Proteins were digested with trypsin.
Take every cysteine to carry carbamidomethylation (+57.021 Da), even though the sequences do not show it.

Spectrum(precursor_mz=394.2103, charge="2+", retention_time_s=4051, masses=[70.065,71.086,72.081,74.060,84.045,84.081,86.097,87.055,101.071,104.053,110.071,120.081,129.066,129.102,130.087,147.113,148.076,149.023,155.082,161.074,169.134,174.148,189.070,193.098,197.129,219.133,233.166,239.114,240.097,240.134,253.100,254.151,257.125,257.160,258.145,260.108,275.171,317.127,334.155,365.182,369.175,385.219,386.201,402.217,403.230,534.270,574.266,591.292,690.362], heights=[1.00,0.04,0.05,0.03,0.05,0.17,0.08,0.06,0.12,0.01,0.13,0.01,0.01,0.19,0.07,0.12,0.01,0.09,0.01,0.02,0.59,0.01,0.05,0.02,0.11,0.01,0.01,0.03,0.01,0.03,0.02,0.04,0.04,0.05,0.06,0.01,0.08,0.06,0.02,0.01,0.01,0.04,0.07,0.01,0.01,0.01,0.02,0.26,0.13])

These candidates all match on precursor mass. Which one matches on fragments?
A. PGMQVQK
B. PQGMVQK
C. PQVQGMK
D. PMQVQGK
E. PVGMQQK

It's E: PVGMQQK. b and y ions matched to peaks: 4 for A, 3 for B, 2 for C, 2 for D and 8 for E.

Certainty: very high, 99%
Interpreted peaks:
- 147.113: y1+
- 275.171: y2+
- 403.230: y3+
- 534.270: y4+
- 591.292: y5+
- 690.362: y6+
- 197.129: b2+
- 254.151: b3+
- 129.102: y1-H2O+
- 130.087: y1-NH3+
- 257.160: y2-H2O+
- 258.145: y2-NH3+
- 385.219: y3-H2O+
- 386.201: y3-NH3+
- 574.266: y5-NH3+
- 169.134: a2+
- 161.074: internal-GM-CO
- 189.070: internal-GM
- 257.125: internal-QQ
- 260.108: internal-MQ
- 317.127: internal-GMQ
- 70.065: immonium P
- 72.081: immonium V
- 84.045: immonium Q-NH3
- 84.081: immonium K-NH3
- 101.071: immonium Q
- 104.053: immonium M